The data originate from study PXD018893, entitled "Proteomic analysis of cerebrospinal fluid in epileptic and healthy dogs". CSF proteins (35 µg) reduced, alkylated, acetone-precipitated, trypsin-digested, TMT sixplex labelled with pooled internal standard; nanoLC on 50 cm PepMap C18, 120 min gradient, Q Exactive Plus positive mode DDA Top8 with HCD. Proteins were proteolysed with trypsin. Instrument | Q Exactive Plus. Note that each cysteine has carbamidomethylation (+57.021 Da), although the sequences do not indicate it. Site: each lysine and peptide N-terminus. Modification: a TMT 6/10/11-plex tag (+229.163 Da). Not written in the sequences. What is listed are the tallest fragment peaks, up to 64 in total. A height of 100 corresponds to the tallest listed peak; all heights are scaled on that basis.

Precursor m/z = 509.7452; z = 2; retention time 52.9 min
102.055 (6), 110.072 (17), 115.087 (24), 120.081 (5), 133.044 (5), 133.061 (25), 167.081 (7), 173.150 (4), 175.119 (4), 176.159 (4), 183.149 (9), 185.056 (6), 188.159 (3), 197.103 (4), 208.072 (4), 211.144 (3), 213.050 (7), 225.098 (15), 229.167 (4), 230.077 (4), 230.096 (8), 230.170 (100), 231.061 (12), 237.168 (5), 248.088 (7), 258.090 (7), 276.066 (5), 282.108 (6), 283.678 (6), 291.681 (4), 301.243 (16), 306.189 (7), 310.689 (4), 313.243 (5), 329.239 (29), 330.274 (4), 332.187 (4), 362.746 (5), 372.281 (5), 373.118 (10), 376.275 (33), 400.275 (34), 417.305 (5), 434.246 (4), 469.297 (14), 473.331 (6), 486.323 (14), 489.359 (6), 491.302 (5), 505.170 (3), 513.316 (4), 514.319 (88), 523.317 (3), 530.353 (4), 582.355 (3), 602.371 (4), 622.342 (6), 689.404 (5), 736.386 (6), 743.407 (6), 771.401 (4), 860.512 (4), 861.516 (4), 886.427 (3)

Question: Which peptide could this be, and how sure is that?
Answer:
1. VANPCDN - 98%

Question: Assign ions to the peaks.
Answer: imm C(cam) (133.044), y1 (133.061), y2-H2O (230.077), intact tag (230.170), y2-NH3 (231.061), y2 (248.088), a1 (301.243), b1 (329.239), a2 (372.281), int(PCD) (373.118), b2 (400.275), a3 (486.323), y4 (505.170), b3 (514.319), a5 (743.407), b5 (771.401), b6 (886.427)

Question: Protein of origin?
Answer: Antithrombin-III (A0A8C0M2D1), residues 1615 to 1621 (other genes whose proteins hold it: 2).